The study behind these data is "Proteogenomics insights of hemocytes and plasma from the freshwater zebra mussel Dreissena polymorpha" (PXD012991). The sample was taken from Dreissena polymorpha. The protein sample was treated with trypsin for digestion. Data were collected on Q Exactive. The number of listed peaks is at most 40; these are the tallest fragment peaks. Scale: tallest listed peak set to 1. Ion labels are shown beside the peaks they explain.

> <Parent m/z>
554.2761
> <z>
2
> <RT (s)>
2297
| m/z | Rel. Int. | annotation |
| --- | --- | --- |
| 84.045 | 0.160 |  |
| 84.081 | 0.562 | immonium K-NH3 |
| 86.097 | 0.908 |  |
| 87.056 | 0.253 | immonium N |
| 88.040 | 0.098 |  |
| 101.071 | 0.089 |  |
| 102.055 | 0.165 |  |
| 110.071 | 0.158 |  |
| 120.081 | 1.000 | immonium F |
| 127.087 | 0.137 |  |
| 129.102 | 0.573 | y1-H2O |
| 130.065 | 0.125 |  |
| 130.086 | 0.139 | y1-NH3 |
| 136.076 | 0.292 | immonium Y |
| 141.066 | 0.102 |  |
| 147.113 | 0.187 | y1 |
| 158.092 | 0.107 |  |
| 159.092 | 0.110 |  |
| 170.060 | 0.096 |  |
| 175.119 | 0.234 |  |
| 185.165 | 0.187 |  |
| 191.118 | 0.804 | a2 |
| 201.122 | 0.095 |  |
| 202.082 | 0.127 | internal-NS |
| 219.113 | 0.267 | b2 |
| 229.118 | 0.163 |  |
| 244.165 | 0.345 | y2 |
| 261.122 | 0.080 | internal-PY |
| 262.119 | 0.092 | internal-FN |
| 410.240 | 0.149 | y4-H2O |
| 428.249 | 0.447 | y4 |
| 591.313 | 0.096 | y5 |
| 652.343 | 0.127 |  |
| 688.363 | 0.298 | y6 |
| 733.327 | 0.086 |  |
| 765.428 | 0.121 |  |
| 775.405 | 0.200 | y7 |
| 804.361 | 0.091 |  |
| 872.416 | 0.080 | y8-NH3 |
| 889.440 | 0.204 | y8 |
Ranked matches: {"AFNSPYPSPK": "99%"}
PTMs: none; Calculated monoisotopic mass: 1106.5397 Da; Mass error: -1.8 ppm; Protein match: Beta-lactamase-related domain-containing protein (DPMN_097360, A0A9D4LB03); Residues: 413-422; Protein's organism: Dreissena polymorpha; Residues whose order the peaks leave open: A1-F2, P7-S8